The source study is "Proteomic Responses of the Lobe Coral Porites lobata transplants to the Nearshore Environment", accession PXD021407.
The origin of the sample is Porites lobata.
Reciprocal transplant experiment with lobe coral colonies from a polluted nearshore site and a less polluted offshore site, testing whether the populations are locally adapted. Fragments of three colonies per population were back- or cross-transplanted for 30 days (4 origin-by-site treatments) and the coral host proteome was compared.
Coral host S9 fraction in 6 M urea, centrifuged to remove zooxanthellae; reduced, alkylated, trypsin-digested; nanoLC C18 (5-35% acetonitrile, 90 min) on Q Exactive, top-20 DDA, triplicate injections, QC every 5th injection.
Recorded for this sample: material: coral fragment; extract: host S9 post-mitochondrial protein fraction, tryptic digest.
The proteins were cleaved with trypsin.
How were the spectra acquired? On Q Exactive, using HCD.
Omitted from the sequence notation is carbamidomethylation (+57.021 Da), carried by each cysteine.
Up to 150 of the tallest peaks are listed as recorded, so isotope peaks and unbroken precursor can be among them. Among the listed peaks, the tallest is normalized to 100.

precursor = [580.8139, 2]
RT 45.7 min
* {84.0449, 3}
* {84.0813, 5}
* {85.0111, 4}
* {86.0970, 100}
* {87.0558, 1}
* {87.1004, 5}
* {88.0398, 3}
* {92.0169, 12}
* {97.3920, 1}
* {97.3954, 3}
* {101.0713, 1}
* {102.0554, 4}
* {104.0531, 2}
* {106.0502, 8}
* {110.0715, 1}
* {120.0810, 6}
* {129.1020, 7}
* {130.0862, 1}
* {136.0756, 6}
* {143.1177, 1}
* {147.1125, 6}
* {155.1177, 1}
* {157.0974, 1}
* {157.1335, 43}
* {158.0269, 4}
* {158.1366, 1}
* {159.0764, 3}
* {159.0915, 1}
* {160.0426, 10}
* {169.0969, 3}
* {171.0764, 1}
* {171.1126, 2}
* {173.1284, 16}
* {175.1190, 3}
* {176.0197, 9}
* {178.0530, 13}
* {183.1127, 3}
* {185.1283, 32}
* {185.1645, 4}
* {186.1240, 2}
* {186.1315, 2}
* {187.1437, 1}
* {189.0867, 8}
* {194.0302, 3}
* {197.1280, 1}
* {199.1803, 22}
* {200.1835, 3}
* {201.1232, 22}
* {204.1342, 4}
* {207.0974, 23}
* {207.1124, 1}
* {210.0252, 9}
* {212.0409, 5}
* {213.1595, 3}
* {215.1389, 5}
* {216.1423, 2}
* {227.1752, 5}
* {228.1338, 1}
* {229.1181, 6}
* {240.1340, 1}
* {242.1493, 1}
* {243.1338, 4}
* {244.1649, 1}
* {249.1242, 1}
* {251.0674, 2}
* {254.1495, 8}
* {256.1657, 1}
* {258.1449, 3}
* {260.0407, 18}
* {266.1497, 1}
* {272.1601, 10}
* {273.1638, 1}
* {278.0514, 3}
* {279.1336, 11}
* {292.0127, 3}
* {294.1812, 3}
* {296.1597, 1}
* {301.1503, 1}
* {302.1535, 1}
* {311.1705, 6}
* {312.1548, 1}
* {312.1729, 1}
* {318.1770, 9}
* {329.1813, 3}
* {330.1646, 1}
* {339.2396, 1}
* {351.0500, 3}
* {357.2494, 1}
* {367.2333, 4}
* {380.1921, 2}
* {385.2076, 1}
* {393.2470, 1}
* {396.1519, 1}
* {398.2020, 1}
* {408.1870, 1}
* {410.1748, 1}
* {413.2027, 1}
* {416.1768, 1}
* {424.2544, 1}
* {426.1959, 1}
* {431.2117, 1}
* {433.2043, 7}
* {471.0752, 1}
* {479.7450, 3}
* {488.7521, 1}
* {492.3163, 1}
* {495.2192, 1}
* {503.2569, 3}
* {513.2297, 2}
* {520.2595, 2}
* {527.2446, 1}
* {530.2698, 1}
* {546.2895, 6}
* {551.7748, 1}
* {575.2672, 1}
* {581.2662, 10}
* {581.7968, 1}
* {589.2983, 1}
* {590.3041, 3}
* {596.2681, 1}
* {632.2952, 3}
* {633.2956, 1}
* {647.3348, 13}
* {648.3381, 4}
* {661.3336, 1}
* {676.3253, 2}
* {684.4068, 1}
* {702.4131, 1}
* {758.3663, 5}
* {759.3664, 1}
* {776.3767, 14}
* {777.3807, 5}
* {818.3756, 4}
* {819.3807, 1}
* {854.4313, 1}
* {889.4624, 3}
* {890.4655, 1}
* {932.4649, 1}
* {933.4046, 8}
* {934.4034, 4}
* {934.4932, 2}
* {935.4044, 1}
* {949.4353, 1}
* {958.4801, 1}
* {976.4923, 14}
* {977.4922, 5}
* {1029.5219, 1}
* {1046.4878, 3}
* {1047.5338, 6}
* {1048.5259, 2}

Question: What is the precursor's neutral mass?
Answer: 1159.613 Da, which is the difference m/z − 1.00728 multiplied by 2.

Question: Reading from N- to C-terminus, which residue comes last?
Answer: Lysine (K).

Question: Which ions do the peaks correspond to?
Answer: 84.0449 [E-H2O immonium] | 84.0813 [K-NH3 immonium] | 86.0970 [L/I immonium] | 87.0558 [N immonium] | 87.1004 [L/I immonium isotope] | 88.0398 [D immonium] | 102.0554 [E immonium] | 129.1020 [y1-H2O] | 130.0862 [y1-NH3] | 147.1125 [y1] | 157.1335 [a2] | 158.1366 [a2 isotope] | 159.0764 [int AS] | 173.1284 [int SL-CO] | 183.1127 [int SL-H2O] | 185.1283 [b2] | 186.1240 [y2-H2O] | 186.1315 [b2 isotope] | 187.1437 [int TL-CO] | 197.1280 [int TL-H2O] | 201.1232 [int SL] | 204.1342 [y2] | 215.1389 [int TL] | 216.1423 [int TL isotope] | 229.1181 [int LD] | 243.1338 [int LE] | 244.1649 [a3] | 254.1495 [b3-H2O] | 272.1601 [b3] | 273.1638 [b3 isotope] | 301.1503 [y3-NH3] | 312.1548 [int SLE-H2O] | 318.1770 [y3] | 330.1646 [int SLE] | 367.2333 [b4-H2O] | 416.1768 [y4-NH3] | 431.2117 [int SLET] | 433.2043 [y4] | 479.7450 [y9-H2O++] | 488.7521 [y9++] | 546.2895 [y5] | 647.3348 [y6] | 648.3381 [y6 isotope] | 758.3663 [y7-H2O] | 759.3664 [y7-H2O isotope] | 776.3767 [y7] | 777.3807 [y7 isotope] | 889.4624 [y8] | 890.4655 [y8 isotope] | 958.4801 [y9-H2O] | 976.4923 [y9] | 977.4922 [y9 isotope] | 1029.5219 [y10-H2O] | 1047.5338 [y10]

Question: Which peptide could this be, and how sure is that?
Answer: LASLETLDNGK [0.99]

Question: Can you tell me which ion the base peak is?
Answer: For m/z 86.0970, the assignment is L/I immonium: the immonium ion of leucine or isoleucine.

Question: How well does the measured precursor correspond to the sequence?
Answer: The m/z should be 580.8115 in theory, so the error is +4.1 ppm.

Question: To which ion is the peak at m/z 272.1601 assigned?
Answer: It is b3 at m/z 272.1601: the first 3 residues (LAS), charge 1+.

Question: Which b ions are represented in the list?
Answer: b2 and b3.